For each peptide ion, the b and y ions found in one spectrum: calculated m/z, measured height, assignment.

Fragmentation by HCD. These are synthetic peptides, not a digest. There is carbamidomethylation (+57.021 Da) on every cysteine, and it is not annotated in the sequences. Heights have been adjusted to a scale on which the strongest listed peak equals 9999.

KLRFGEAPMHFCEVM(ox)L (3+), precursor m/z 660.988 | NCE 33
132.102  5887 = y1+, 242.186  1000 = b2+
279.137  4332 = y2+, 366.214  445 = b6++
378.206  333 = y3+, 398.287  555 = b3+
401.732  889 = b7++, 450.259  1111 = b8++
515.779  667 = b9++, 584.308  5333 = b10++
657.842  3334 = b11++, 731.420  1556 = b6+
737.858  3334 = b12++, 802.379  9999 = b13++
851.913  4888 = b14++, 925.431  667 = b15++
1030.550  1556 = b9+, 1167.609  778 = b10+

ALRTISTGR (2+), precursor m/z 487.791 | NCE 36
175.119  5000 = y1+, 185.128  2199 = b2+
232.140  1100 = y2+, 333.188  1000 = y3+
341.230  2099 = b3+, 395.730  1100 = y7++
420.220  3601 = y4+, 442.277  1000 = b4+
452.272  400 = y8++, 533.304  3601 = y5+
555.361  1600 = b5+, 634.352  9999 = y6+
642.393  1999 = b6+, 743.441  800 = b7+
800.462  2099 = b8+

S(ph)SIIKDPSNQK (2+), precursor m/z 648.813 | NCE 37
147.113  800 = y1+, 255.038  200 = b2+
275.171  600 = y2+, 368.122  1100 = b3+
389.214  800 = y3+, 408.714  600 = y7++
465.256  400 = y8++, 476.246  700 = y4+
521.798  100 = y9++, 565.314  100 = y10++
573.299  9999 = y5+, 688.326  2600 = y6+
724.328  100 = b6+, 816.421  3100 = y7+
929.505  2500 = y8+

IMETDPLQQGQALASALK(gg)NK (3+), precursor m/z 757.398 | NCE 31
131.081  100 = y2++, 147.113  700 = y1+
245.132  5698 = b2+, 261.156  2300 = y2+
344.211  100 = y5++, 374.174  2099 = b3+
387.727  300 = y6++, 423.246  300 = y7++
475.222  600 = b4+, 479.788  200 = y8++
503.294  3501 = y3+, 515.306  200 = y9++
590.249  3200 = b5+, 607.846  400 = y11++
616.378  2800 = y4+, 671.875  500 = y12++
687.302  1300 = b6+, 687.415  2800 = y5+
735.905  1100 = y13++, 774.447  8300 = y6+
792.447  300 = y14++, 800.386  1700 = b7+
840.973  9101 = y15++, 845.484  9999 = y7+
898.487  1400 = y16++, 928.444  1600 = b8+
949.010  1100 = y17++, 958.568  4299 = y8+
1005.520  600 = b18++, 1013.532  1400 = y18++
1029.605  3798 = y9+, 1056.503  700 = b9+
1079.052  900 = y19++, 1113.525  300 = b10+
1157.664  900 = y10+, 1214.685  2800 = y11+
1241.583  300 = b11+, 1312.620  1000 = b12+
1342.744  1600 = y12+, 1470.802  400 = y13+

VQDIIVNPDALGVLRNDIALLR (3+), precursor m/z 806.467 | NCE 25
175.119  400 = y1+, 228.134  2600 = b2+
343.161  2800 = b3+, 456.245  2099 = b4+
569.329  1000 = b5+, 585.408  400 = y5+
668.398  400 = b6+, 712.441  1600 = y13++
769.954  300 = y14++, 782.441  300 = b7+
818.481  5898 = y15++, 875.502  7699 = y16++
925.036  9999 = y17++, 973.539  200 = b18++
981.578  7797 = y18++, 1038.120  1999 = y19++
1095.634  9198 = y20++, 1159.663  100 = y21++

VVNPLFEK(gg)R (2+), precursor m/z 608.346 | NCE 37
175.119  1200 = y1+, 199.144  3000 = b2+
313.187  1000 = b3+, 417.257  1899 = y2+
452.256  2400 = y6++, 546.299  1500 = y3+
693.368  5800 = y4+, 806.452  2700 = y5+
903.505  9999 = y6+, 1017.548  4799 = y7+
1116.616  200 = y8+

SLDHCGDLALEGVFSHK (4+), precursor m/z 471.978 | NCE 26
147.113  700 = y1+, 201.123  2900 = b2+
227.108  100 = b4++, 259.640  1400 = y4++
284.172  1400 = y2+, 309.174  600 = y5++
335.634  300 = b6++, 337.685  2300 = y6++
367.541  400 = y10+++, 371.204  2199 = y3+
393.148  1400 = b7++, 402.206  1899 = y7++
449.690  900 = b8++, 453.209  400 = b4+
458.748  3401 = y8++, 485.208  1700 = b9++
494.267  3300 = y9++, 518.272  7499 = y4+
523.921  900 = y14+++, 541.750  600 = b10++
550.809  800 = y10++, 562.263  6801 = y15+++
599.958  1200 = y16+++, 606.272  100 = b11++
608.322  300 = y11++, 617.341  1500 = y5+
634.782  100 = b12++, 636.833  500 = y12++
670.261  400 = b6+, 674.362  9999 = y6+
716.848  900 = y13++, 803.405  6699 = y7+
898.372  2099 = b8+, 916.489  1999 = y8+
969.409  3798 = b9+, 987.526  400 = y9+
1082.494  400 = b10+, 1268.558  300 = b12+

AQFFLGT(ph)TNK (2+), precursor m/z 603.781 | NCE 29
147.113  500 = y1+, 200.103  9999 = b2+
261.156  900 = y2+, 347.171  3401 = b3+
362.203  200 = y3+, 494.240  500 = b4+
543.217  200 = y4+, 600.239  3899 = y5+
607.324  300 = b5+, 713.323  3100 = y6+
860.391  3701 = y7+, 1007.460  6699 = y8+

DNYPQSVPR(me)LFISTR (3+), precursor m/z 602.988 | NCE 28
230.077  1999 = b2+, 393.140  200 = b3+
502.306  500 = y8++, 551.840  200 = y9++
595.356  1000 = y10++, 659.385  1200 = y11++
707.912  9999 = y12++, 789.444  1200 = y13++

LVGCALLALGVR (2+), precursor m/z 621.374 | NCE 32
175.119  3200 = y1+, 213.160  9999 = b2+
270.181  1999 = b3+, 274.187  400 = y2+
331.209  4399 = y3+, 430.212  400 = b4+
444.293  3601 = y4+, 501.249  1200 = b5+
515.330  8798 = y5+, 614.333  800 = b6+
628.414  9198 = y6+, 741.498  6401 = y7+
812.535  6000 = y8+, 972.566  1200 = y9+
1029.587  9198 = y10+

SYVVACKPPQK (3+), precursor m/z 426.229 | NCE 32
147.113  1200 = y1+, 235.142  1600 = y4++
251.103  3401 = b2+, 275.171  300 = y2+
350.171  500 = b3+, 372.224  1100 = y3+
379.205  1300 = y6++, 414.723  3401 = y7++
464.258  2500 = y8++, 469.277  9999 = y4+
513.792  1000 = y9++, 597.372  1899 = y5+
757.403  2199 = y6+, 828.440  6298 = y7+
927.508  800 = y8+

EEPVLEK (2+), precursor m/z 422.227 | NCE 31
147.113  3501 = y1+, 259.092  1300 = b2+
276.155  3100 = y2+, 293.184  9198 = y5++
389.239  7499 = y3+, 488.308  3798 = y4+
585.361  9999 = y5+